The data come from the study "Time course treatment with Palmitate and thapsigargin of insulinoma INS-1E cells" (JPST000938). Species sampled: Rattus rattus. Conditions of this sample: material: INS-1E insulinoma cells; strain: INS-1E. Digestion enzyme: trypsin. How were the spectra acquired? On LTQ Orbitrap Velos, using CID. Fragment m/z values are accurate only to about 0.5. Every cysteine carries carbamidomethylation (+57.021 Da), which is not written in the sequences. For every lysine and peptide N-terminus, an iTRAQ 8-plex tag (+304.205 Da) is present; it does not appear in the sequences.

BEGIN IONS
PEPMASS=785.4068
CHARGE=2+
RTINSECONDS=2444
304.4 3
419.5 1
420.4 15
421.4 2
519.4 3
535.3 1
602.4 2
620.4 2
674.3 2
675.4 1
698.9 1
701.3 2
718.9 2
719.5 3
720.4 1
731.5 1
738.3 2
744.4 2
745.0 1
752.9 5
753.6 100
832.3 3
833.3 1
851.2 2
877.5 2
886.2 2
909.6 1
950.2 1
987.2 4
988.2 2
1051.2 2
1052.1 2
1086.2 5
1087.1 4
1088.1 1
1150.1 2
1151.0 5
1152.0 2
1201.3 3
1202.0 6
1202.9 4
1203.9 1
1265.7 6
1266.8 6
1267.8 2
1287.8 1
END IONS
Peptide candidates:
1) DVTVLSM[Oxidation]AEER | 0.99
Modifications: oxidation on M7; Calculated monoisotopic mass: 1568.8023 Da; Precursor error: -2.1 ppm; Matched intensity: 12%; Backbone bonds with an ion: 4 of 10; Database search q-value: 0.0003; Neutral mass: 1568.799 Da; Residues the ladder does not order: T3-V4, L5-E9, E10-R11
Peak identities: 304.4 = y2; 420.4 = b1; 421.4 = b1 isotope; 519.4 = b2; 719.5 = b4